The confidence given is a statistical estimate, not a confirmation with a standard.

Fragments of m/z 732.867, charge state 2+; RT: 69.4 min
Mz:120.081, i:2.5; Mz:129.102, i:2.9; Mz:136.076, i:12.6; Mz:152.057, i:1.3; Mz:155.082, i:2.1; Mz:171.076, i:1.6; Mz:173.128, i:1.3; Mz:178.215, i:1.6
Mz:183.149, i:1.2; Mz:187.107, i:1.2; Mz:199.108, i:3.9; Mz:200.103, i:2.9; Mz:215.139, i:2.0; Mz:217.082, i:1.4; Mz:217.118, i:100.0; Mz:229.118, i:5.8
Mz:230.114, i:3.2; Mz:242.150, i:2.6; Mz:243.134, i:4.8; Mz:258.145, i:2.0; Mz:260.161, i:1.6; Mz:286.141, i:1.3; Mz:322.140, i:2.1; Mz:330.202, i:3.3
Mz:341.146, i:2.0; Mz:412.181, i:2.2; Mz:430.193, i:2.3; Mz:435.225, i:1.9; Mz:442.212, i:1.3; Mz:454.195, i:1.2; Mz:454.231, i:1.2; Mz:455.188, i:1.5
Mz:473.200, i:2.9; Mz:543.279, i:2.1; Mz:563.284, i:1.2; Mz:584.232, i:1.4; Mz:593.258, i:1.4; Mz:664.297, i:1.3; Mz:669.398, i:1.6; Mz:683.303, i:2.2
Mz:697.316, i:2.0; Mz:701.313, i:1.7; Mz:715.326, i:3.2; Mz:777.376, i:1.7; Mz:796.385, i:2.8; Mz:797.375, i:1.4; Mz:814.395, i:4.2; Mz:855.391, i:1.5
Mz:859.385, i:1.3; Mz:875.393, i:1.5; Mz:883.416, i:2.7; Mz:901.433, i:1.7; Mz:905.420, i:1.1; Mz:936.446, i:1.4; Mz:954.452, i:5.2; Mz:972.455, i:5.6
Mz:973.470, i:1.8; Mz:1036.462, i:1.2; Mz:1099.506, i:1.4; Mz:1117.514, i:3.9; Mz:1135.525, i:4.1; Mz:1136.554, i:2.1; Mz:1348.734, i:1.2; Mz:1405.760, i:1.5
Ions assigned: y2+ +PT = 217.12 | y3+ +I = 330.20 | b2+ +IE = 243.13 | b5+ +TQA = 543.28 | b7+ +GD = 715.33 | b8+ +V = 814.40 | b9+ +S = 901.43 | b10+ +A = 972.46 | b11+ +Y = 1135.53 | y2-H2O+ = 199.11 | b4-H2O+ = 454.23 | b7-H2O+ = 697.32 | b8-H2O+ = 796.39 | b8-NH3+ = 797.38 | b9-H2O+ = 883.42 | b10-H2O+ = 954.45 | b11-H2O+ = 1117.51 | a2+ = 215.14 | internal VS = 187.11 | internal QA = 200.10 | internal TQ = 230.11 | internal VSA = 258.15 | internal SAY = 322.14 | internal ETQA = 430.19 | internal SAYI = 435.23 | imm. Y = 136.08
Proposed peptide: IETQAGDVSAYIPT
How sure: almost certain
Modifications: none
Monoisotopic mass: 1463.7144 Da
From protein: ATP synthase F(1) complex subunit alpha, mitochondrial (ATP5F1A, P25705)
Location: 370-383
Measured neutral mass: 1463.719 Da
Order not shown by the fragments: I1-E2, T3-A5, G6-D7, P13-T14

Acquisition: The biological source of the sample is Homo sapiens. Recorded for this sample: extract: HLA-I bound peptides (immunoprecipitation). The peptides went into the measurement without being digested by a protease. The fragmentation method was HCD, and the measurements were made on Orbitrap Fusion Lumos.